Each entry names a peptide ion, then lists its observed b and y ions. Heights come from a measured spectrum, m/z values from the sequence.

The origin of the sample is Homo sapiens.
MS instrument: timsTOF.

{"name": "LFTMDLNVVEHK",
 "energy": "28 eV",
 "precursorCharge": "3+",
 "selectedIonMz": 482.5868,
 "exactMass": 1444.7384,
 "mass": [477.256,512.283,593.300,725.394,838.478,953.505],
 "h": [78.3,54.7,100.0,25.5,66.0,53.8],
 "annotation": ["y8²⁺","y4","y10²⁺","y6","y7","y8"]}

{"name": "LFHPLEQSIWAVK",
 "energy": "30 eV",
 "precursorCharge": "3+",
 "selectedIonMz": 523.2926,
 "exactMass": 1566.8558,
 "mass": [246.181,261.160,317.218,369.203,398.219,433.232,495.271,503.298,608.355,616.382,703.414,737.398,831.472,865.457,952.489],
 "h": [5.9,43.1,54.9,44.4,68.6,51.6,45.8,48.4,63.4,56.2,100.0,43.1,16.3,42.5,33.3],
 "annotation": ["y2","b2","y3","b6²⁺","b3","b7²⁺","b4","y4","b5","y5","y6","b6","y7","b7","b8"]}

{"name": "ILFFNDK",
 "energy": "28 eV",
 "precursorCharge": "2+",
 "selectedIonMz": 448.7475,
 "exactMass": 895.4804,
 "mass": [227.175,376.183,523.251,670.320,783.404],
 "h": [25.8,58.1,58.1,100.0,68.6],
 "annotation": ["b2","y3","y4","y5","y6"]}

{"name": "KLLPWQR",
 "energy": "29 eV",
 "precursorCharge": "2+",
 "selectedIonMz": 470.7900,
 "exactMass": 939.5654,
 "mass": [303.178,355.270,489.257,586.310,699.394,812.478],
 "h": [31.2,27.1,24.5,100.0,88.0,32.8],
 "annotation": ["y2","b3","y3","y4","y5","y6"]}

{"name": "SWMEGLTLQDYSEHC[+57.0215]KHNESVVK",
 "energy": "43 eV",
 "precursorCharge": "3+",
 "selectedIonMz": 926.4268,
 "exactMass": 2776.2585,
 "mass": [274.119,405.159,432.282,534.202,561.324,591.223,675.367,704.307,727.346,805.355,808.878,812.426,866.391,918.439,930.421,986.963,1037.487,1094.029,1100.552,1122.539,1187.061,1252.581],
 "h": [81.7,49.2,39.7,19.0,100.0,31.7,29.4,41.3,38.9,48.4,50.8,30.2,49.2,35.7,57.1,85.7,46.0,29.4,24.6,40.5,37.3,75.4],
 "annotation": ["b2","b3","y4","b4","y5","b5","y6","b6","y12²⁺","b7","y13²⁺","y7","y14²⁺","b8","y15²⁺","y16²⁺","y17²⁺","y18²⁺","y9","y19²⁺","y20²⁺","y21²⁺"]}

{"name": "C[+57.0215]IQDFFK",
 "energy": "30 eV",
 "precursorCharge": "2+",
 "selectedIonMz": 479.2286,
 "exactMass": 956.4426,
 "mass": [274.122,294.181,402.181,441.250,517.208,556.277,664.276,684.335,797.419],
 "h": [64.9,100.0,46.8,52.1,75.5,71.3,79.8,73.4,77.6],
 "annotation": ["b2","y2","b3","y3","b4","y4","b5","y5","y6"]}

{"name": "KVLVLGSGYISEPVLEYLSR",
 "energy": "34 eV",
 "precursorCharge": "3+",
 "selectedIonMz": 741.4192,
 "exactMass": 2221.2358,
 "mass": [262.151,488.777,538.298,553.298,553.407,559.334,610.429,667.341,672.382,754.482,780.425,879.493,917.545,976.546,1030.630,1105.589,1192.621,1246.704],
 "h": [100.0,77.4,46.7,31.4,42.3,97.1,46.7,28.5,61.3,51.1,43.8,39.4,37.2,72.3,30.7,27.0,14.6,22.6],
 "annotation": ["y2","y8²⁺","y4","y9²⁺","b5","b11²⁺","b6","y5","b13²⁺","b8","y6","y7","b9","y8","b10","y9","y10","b12"]}

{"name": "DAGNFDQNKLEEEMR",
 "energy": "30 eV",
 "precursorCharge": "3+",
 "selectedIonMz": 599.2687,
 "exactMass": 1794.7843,
 "mass": [306.159,435.202,467.737,505.204,564.245,588.788,646.301,693.287,719.835,776.857,805.367,806.371,811.344,934.466],
 "h": [51.6,46.6,38.6,27.4,23.1,26.3,27.8,33.2,80.5,9.7,45.1,100.0,10.8,29.6],
 "annotation": ["y2","y3","y7²⁺","b5","y4","y9²⁺","y10²⁺","y5","y11²⁺","y12²⁺","y13²⁺","y6","b14²⁺","y7"]}

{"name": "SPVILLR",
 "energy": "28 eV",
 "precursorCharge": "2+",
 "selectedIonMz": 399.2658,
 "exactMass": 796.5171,
 "mass": [185.092,284.160,288.203,401.287,514.371,613.440,710.492],
 "h": [30.7,34.5,25.5,21.7,100.0,56.8,23.0],
 "annotation": ["b2","b3","y2","y3","y4","y5","y6"]}

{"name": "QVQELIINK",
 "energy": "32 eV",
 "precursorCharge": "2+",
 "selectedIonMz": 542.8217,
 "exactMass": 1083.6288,
 "mass": [228.134,356.193,485.235,487.324,598.320,711.404,729.451,857.509],
 "h": [44.4,66.7,100.0,67.4,53.3,17.8,75.5,51.1],
 "annotation": ["b2","b3","b4","y4","b5","b6","y6","y7"]}